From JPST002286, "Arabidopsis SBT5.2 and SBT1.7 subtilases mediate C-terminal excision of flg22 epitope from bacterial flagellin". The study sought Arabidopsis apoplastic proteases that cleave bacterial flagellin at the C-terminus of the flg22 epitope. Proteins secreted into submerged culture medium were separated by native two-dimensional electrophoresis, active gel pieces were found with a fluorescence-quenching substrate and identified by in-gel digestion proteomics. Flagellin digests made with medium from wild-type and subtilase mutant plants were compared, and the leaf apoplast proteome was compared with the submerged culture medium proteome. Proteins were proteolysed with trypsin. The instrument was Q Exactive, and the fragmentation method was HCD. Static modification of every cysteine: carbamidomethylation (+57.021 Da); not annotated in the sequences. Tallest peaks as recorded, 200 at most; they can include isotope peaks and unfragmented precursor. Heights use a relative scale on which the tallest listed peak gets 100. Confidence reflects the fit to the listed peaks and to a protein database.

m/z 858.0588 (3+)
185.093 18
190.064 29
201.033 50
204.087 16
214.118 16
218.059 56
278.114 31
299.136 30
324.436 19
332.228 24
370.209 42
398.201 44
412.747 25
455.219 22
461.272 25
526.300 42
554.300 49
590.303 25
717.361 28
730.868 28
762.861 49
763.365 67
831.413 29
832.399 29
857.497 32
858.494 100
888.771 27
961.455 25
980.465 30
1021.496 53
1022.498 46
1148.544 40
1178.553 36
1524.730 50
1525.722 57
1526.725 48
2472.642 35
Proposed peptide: GCPSGGVGVYNPGYWGM[Oxidation]NIEEGKK 90%
Modifications: oxidation on M17
Elemental formula: C112H166N30O36S2
Calculated mass: 2571.1522 Da
Mass error: +0.9 ppm
Fragment annotation: 190.064 (a2+) | 214.118 (GGV internal) | 218.059 (b2+) | 299.136 (PSGG internal) | 332.228 (y3+) | 398.201 (PSGGV internal) | 461.272 (y4+) | 762.861 (y13++) | 763.365 (y13++ isotope) | 1021.496 (y9+) | 1022.498 (y9+ isotope) | 1524.730 (y13+) | 1525.722 (y13+ isotope) | 1526.725 (y13+ 2nd isotope)